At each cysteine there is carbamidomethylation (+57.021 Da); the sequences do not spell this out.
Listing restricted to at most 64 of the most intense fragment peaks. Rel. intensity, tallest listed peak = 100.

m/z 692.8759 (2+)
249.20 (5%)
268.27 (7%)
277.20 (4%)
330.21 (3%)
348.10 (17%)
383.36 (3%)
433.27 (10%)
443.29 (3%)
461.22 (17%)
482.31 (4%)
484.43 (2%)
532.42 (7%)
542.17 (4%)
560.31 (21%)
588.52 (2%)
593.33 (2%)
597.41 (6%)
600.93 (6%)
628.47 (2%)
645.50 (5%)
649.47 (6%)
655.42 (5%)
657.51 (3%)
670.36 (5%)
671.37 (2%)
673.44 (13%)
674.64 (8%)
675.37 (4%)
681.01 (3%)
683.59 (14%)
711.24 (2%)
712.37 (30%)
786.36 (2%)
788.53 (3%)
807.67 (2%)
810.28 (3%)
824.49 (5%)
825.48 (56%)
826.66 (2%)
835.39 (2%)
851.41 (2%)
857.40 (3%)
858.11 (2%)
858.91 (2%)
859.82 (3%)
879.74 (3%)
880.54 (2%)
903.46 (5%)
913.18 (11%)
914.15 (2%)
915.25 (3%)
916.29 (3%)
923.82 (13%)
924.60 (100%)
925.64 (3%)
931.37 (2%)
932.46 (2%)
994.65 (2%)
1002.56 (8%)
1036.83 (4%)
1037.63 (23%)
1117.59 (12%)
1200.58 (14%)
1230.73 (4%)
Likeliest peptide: SPYIVLDDVDIK(+8.01)
Confidence: secure
Mods: a heavy SILAC label on K12; Molecular formula: C57[13C]6H101N11[15N]2O21; Mass error: -0.3 ppm; Intensity explained: 76%; Bond coverage: 11 of 11; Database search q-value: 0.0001; Protein: Putative aldehyde dehydrogenase (SAV2122, Q99SD6); Protein's organism: Staphylococcus aureus
Annotation:
268.27 → y2
330.21 → b3-H2O
348.10 → b3
383.36 → y3
433.27 → a4
443.29 → b4-H2O
461.22 → b4
482.31 → y4
532.42 → a5
560.31 → b5
597.41 → y5
600.93 → y10^2
649.47 → y11^2
655.42 → b6-H2O
673.44 → b6
683.59 → p-H2O^2
712.37 → y6
788.53 → b7
825.48 → y7
826.66 → y7 13C
903.46 → b8
924.60 → y8
925.64 → y8 13C
1002.56 → b9
1037.63 → y9
1117.59 → b10
1200.58 → y10
1230.73 → b11

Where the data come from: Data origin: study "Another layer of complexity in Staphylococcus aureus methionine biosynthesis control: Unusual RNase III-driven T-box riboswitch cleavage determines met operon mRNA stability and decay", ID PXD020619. The sample under study is from Staphylococcus aureus subsp. aureus str. Newman. Glass-bead lysis, TCEP reduction, iodoacetamide alkylation, tryptic in-solution digest, C18 ZipTip desalting; nanoLC (20 cm C18, 180 min acetonitrile gradient) on Orbitrap Elite/Velos Pro, full scan at 60,000 resolution, top-20 CID MS/MS in ion trap. The protein sample was treated with trypsin for digestion. The data were collected using CID fragmentation. Fragment m/z values are accurate only to about 0.5.